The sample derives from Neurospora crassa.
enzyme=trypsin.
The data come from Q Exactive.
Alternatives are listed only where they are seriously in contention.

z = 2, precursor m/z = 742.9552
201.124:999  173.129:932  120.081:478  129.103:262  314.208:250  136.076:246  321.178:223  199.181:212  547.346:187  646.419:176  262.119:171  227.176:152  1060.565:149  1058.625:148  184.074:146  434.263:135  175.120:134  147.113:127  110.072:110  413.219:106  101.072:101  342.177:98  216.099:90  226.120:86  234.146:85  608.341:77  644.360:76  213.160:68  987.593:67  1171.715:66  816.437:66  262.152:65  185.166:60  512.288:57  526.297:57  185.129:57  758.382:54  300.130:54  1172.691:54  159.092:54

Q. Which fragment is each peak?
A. 147.113 y1 +K, 234.146 y2 +S, 321.178 y3 +S, 434.263 y4 +L, 547.346 y5 +L, 646.419 y6 +V, 987.593 y9 +NNI, 1058.625 y10 +A, 1171.715 y11 +L, 201.124 b2 +TV, 314.208 b3 +I, 129.103 y1-H2O, 173.129 a2, 185.129 LA internal, 185.166 VI-CO internal, 199.181 IL-CO internal, 213.160 VI internal, 227.176 IL internal, 300.130 ANN internal, 342.177 NNI internal, 413.219 LANN internal

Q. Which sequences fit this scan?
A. {"TVILANNIVLLSSK": "99%"}